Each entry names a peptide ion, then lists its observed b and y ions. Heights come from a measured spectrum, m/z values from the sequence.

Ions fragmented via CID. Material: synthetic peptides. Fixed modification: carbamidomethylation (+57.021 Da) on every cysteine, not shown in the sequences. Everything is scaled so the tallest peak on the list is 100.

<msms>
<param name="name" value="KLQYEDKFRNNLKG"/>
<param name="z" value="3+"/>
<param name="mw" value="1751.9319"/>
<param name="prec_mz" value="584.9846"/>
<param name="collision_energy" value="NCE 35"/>
<mass>185.626 204.134 216.134 242.186 267.158 317.218 331.679 351.206 389.193 424.741 431.261 453.240 526.774 533.308 545.304 546.301 604.825 610.823 661.846 662.351 692.354 701.405 718.868 756.384 775.410 777.378 812.926 839.457 848.474 905.473 976.569 1052.541 1091.596 1208.642 1220.638 1322.685 1383.702 1436.728</mass>
<abundance>0.8 6.2 0.3 9.0 0.7 2.0 1.0 1.2 1.2 4.5 4.7 2.1 1.8 7.6 4.6 12.1 2.2 29.8 3.9 14.0 36.2 9.1 20.2 64.9 100.0 52.3 74.0 2.3 6.2 2.7 3.9 0.5 1.1 0.1 0.6 0.1 0.5 0.1</abundance>
<ion>"b3^2" "y2" "y4^2" "b2" "b4^2" "y3" "b5^2" "y6^2" "b6^2" "y7^2" "y4" "b7^2" "b8^2" "b4" "y5" "y9^2" "b9^2" "y10^2" "b10^2" "b5" "y11^2" "y6" "b11^2" "y12^2" "b12^2" "b6" "y13^2" "b13^2" "y7" "b7" "y8" "b8" "y9" "b9" "y10" "b10" "y11" "b11"</ion>
</msms>

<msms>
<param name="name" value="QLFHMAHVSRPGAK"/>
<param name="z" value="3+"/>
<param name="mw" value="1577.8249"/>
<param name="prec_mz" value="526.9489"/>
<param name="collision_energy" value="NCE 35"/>
<mass>218.150 242.150 264.666 275.171 357.716 364.681 372.224 389.218 426.246 433.211 461.764 482.745 527.285 528.325 595.814 604.311 615.357 669.348 681.348 714.426 716.867 725.890 728.355 851.485 865.414 922.522 1053.562 1190.621 1207.615</mass>
<abundance>1.1 7.0 0.7 0.8 4.8 0.8 6.6 4.9 15.6 9.4 10.4 5.1 2.7 1.2 27.5 3.9 21.6 100.0 4.5 11.3 5.6 14.1 2.5 1.5 0.1 1.0 0.7 0.3 0.2</abundance>
<ion>"y2" "b2" "y5^2" "y3" "y7^2" "b6^2" "y4" "b3" "y8^2" "b7^2" "y9^2" "b8^2" "y10^2" "y5" "y11^2" "b10^2" "y6" "y12^2" "b12^2" "y7" "b13^2" "y13^2" "b6" "y8" "b7" "y9" "y10" "y11" "b10"</ion>
</msms>

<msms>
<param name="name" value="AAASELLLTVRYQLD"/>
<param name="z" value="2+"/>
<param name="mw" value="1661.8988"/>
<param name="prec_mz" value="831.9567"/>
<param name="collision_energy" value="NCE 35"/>
<mass>247.129 301.151 375.187 430.193 504.280 538.251 543.277 563.335 644.867 656.361 694.352 708.896 725.401 765.438 769.445 793.420 796.438 870.493 894.468 969.562 1007.552 1120.636 1125.663 1233.720 1288.726 1362.763 1416.785 1449.795 1591.869</mass>
<abundance>1.7 0.1 2.8 1.1 0.5 13.3 3.2 21.8 6.1 12.5 44.4 58.5 3.7 100.0 24.0 27.7 2.3 16.0 30.1 4.8 16.3 6.4 56.6 1.7 13.6 0.3 16.0 0.2 0.1</abundance>
<ion>"y2" "b4" "y3" "b5" "y8^2" "y4" "b6" "b11^2" "b12^2" "b7" "y5" "b13^2" "y12^2" "b14^2" "b8" "y6" "y14^2" "b9" "y7" "b10" "y8" "y9" "b11" "y10" "b12" "y11" "b13" "y12" "y14"</ion>
</msms>